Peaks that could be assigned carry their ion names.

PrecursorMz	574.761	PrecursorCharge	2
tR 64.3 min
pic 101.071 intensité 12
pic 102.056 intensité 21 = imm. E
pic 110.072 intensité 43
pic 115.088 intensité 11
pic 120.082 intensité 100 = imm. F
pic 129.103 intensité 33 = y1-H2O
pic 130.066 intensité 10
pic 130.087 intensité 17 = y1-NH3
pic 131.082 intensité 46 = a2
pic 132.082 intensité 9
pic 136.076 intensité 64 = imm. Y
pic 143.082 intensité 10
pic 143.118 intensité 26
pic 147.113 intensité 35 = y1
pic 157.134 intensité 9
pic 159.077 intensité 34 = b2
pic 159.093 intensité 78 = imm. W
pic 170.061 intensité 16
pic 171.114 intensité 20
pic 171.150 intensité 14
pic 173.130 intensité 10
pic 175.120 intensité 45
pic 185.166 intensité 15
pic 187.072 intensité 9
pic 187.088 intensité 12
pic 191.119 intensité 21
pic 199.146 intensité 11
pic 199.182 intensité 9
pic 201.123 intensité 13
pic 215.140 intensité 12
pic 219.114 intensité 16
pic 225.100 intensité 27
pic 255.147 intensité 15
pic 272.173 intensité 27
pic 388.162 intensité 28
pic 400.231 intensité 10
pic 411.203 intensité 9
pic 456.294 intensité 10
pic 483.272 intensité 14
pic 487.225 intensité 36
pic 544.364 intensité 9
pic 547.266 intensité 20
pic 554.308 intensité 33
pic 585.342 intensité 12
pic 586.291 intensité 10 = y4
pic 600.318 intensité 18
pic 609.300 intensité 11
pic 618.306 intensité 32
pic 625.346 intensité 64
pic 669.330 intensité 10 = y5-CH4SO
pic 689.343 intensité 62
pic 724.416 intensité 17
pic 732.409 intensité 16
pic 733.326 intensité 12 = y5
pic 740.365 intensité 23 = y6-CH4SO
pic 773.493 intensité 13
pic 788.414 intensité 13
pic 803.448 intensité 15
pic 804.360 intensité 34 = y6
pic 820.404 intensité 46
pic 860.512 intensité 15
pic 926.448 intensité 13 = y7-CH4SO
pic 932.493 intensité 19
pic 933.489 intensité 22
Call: SAWAM(ox)YFEK
Estimated confidence: 0.99
PTMs: oxidation on M5
Chemical formula: C54H73N11O15S
Calculated mass: 1147.5008 Da
Explained intensity: 35%
Bonds covered: 5 of 8
Taxon: Homo sapiens
Order not fixed by the main ion series: S1-A2, Y6-E8
Probable co-eluting peptide: SHYVLYGLVAAM(ox)QPR, 3+, precursor 574.30. Ions: y1 175.120, b2 225.100, y2 272.173, b3 388.162, y3 400.231, y4 547.266, b5 600.318, y5 618.306, y6 689.343, y7 788.414, b7 820.404, b8 933.489

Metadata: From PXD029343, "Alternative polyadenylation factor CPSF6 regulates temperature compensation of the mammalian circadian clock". The specimen is from Homo sapiens. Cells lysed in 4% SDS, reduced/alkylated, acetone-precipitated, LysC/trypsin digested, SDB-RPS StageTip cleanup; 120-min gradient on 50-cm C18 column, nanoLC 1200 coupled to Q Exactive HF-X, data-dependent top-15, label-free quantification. Conditions of this sample: strain: U-2 OS; material: cells. Protein cleavage by trypsin. Fragmentation was carried out by HCD.